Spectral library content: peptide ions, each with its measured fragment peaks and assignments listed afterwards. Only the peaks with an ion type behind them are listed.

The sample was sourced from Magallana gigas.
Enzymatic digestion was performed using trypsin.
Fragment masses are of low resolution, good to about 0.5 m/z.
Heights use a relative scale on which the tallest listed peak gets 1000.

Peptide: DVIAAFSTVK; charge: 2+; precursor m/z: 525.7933
187.15: 237 "a2"
215.12: 336 "b2"
328.33: 286 "b3"
347.36: 126 "y3"
399.38: 231 "b4"
418.85: 441 "y8(2+)"
434.39: 239 "y4"
470.36: 258 "b5"
516.89: 621 "p-18(2+)"
563.41: 247 "y5-18"
581.36: 397 "y5"
617.40: 223 "b6"
652.45: 445 "y6"
676.48: 176 "a7"
723.47: 927 "y7"
805.53: 243 "b8"
836.54: 1000 "y8"
Estimated confidence: 99%

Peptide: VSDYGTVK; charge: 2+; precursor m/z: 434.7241
159.15: 90 "a2"
187.14: 178 "b2"
302.27: 49 "b3"
385.41: 146 "y7(2+)"
404.40: 73 "y4"
425.69: 885 "p-18(2+)"
567.36: 139 "y5"
682.42: 1000 "y6"
683.41: 174 "y6+i"
751.42: 42 "y7-18"
769.44: 549 "y7"
770.43: 132 "y7+i"
Estimated confidence: 95%

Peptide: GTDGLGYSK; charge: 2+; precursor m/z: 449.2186
159.11: 54 "b2"
234.19: 70 "y2"
256.17: 39 "b3-18"
397.28: 39 "y3"
426.28: 133 "b5-18"
440.33: 1000 "p-18(2+)"
454.24: 59 "y4"
567.32: 44 "y5"
624.37: 111 "y6"
636.36: 264 "a7"
646.32: 33 "b7-18"
664.36: 31 "b7"
739.38: 369 "y7"
Estimated confidence: 99%

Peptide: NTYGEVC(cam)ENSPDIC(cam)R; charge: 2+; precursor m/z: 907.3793
335.19: 159 "y2"
448.30: 134 "y3"
565.28: 129 "b5"
646.43: 156 "b6-18"
647.38: 180 "b6-17"
660.34: 1000 "y5"
661.36: 284 "y5+i"
664.37: 123 "b6"
747.44: 491 "y6"
748.41: 124 "y6+i"
800.10: 700 "y13(2+)"
807.25: 142 "b7-17"
850.53: 155 "y14(2+)"
861.40: 276 "y7"
862.49: 163 "y7+i"
898.61: 556 "p-18(2+)"
936.45: 119 "b8-17"
990.42: 223 "y8"
991.37: 126 "y8+i"
1067.34: 166 "b9"
1133.46: 155 "y9-17"
1136.53: 126 "b10-18"
1137.48: 224 "b10-17"
1150.46: 841 "y9"
1151.47: 437 "y9+i"
1154.42: 298 "b10"
1155.47: 153 "b10+i"
1249.53: 382 "y10"
1250.58: 193 "y10+i"
1435.60: 262 "y12"
1436.62: 235 "y12+i"
1479.67: 113 "b13"
Estimated confidence: 99%

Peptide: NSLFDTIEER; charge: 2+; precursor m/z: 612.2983
315.29: 240 "b3"
462.33: 102 "b4"
555.67: 219 "y9(2+)"
603.48: 1000 "p-18(2+)"
647.42: 134 "y5"
762.53: 506 "y6"
909.46: 807 "y7"
1022.53: 221 "y8"
Estimated confidence: 99%